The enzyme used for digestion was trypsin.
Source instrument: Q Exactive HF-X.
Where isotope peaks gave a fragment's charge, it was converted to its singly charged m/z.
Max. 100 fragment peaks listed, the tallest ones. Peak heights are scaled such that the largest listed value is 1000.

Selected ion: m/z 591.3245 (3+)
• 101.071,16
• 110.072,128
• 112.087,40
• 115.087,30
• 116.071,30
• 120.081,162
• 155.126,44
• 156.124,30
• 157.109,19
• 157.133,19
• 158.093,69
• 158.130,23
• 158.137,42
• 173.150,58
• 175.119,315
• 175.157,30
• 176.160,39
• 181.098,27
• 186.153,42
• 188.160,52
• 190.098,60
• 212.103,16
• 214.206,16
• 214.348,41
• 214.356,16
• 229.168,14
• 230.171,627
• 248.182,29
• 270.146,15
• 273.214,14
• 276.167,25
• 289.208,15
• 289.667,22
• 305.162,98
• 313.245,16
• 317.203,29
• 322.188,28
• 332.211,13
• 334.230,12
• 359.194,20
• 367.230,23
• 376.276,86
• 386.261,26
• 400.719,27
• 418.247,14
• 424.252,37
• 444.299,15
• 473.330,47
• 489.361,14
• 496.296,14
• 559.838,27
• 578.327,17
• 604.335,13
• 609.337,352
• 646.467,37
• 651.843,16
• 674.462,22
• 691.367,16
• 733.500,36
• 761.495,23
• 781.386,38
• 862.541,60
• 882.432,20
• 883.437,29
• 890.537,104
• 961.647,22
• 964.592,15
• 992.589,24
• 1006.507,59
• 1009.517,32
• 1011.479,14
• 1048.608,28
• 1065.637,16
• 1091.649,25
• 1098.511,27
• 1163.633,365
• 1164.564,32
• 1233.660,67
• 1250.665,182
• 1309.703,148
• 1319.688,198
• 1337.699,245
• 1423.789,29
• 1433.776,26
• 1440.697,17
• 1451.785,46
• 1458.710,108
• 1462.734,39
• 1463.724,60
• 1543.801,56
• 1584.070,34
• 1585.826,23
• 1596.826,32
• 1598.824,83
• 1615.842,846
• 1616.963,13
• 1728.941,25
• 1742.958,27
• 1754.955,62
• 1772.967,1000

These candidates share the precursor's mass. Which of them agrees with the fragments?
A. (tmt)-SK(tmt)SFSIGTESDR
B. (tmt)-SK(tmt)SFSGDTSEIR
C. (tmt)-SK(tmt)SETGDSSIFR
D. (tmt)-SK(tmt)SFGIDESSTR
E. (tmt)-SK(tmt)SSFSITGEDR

Candidate C.

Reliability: 0.99
Assigned peaks:
  230.171 intact tag
  1163.633 b7
  609.337 y5
  175.119 y1
  1337.699 b9
  1319.688 b9-H2O
  1250.665 b8
  120.081 F immonium
  1309.703 a9
  890.537 b4
  305.162 y2-NH3
  158.093 y1-NH3
  862.541 a4
  112.087 R-NH3 immonium
  781.386 y7
  646.467 a2
  733.500 a3
  317.203 b1
  322.188 y2
  1048.608 b6
  1098.511 y10
  761.495 b3
  674.462 b2
  882.432 y8
  157.109 y1-H2O
  289.208 a1
  418.247 y3-NH3
  1011.479 y9
  496.296 b5^2